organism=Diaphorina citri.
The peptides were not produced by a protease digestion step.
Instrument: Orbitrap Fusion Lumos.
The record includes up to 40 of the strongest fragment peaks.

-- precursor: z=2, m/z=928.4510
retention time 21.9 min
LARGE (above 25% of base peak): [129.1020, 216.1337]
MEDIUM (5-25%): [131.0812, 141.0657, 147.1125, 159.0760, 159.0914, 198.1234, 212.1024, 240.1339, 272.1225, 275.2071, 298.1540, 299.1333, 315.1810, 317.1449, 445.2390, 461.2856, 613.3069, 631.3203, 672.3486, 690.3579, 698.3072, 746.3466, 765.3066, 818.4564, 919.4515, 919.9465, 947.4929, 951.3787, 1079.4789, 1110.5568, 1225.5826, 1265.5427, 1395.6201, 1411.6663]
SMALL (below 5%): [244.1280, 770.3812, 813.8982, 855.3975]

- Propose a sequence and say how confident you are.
  GTASKWDYEKNDWKK
Estimated probability: 0.99

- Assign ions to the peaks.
  147.1125 y1
275.2071 y2
461.2856 y3
690.3579 y5
818.4564 y6
947.4929 y7
1110.5568 y8
1225.5826 y9
1411.6663 y10
770.3812 y11^2
813.8982 y12^2
159.0760 b2
317.1449 b4
445.2390 b5
631.3203 b6
746.3466 b7
1395.6201 b12
698.3072 b12^2
855.3975 b14^2
129.1020 y1-18
672.3486 y5-18
141.0657 b2-18
212.1024 b3-18
299.1333 b4-18
131.0812 a2
919.4515 parent-18^2
198.1234 internal SK-18
216.1337 internal SK
315.1810 internal KW
159.0914 Imm-W
919.9465 parent-18^2+i

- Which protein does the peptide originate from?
  Cytochrome c oxidase subunit 4 (LOC103509664, A0A1S3D1T5), residues 175 to 189; the same sequence is also encoded elsewhere (other genes: 1).

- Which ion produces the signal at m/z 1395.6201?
  m/z 1395.6201, ion b12, the first 12 residues (GTASKWDYEKND), charge 1+.